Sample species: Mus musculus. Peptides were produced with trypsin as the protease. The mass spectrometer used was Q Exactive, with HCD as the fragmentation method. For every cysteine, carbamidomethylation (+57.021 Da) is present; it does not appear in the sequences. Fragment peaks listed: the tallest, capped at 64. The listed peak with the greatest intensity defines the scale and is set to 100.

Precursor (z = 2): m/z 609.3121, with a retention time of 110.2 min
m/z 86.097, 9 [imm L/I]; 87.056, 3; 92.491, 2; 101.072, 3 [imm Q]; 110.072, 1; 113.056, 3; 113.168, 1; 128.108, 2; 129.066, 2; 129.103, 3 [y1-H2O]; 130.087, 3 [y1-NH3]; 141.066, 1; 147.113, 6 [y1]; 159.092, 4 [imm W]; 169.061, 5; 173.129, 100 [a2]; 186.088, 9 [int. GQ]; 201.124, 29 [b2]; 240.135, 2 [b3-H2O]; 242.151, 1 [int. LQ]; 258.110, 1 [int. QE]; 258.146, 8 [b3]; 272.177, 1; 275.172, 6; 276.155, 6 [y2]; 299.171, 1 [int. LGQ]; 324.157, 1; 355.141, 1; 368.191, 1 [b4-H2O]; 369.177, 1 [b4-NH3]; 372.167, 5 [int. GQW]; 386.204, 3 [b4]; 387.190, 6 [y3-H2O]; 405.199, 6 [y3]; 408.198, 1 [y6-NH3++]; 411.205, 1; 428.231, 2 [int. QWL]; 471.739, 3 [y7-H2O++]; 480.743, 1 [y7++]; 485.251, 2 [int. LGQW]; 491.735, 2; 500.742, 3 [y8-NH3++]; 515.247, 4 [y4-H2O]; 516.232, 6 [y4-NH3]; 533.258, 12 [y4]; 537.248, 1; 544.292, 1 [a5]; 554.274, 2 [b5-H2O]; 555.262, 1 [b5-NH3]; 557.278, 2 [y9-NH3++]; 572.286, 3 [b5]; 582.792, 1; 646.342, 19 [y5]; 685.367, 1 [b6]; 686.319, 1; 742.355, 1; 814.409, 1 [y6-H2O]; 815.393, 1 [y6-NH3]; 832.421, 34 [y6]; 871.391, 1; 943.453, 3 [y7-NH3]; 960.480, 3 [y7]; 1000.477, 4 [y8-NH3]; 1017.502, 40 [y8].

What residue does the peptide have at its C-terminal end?
K = lysine.

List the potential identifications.
SLGQWLQEEK (confident)

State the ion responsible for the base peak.
Peak at m/z 173.129, assigned a2: the first 2 residues (SL), charge 1+, minus CO.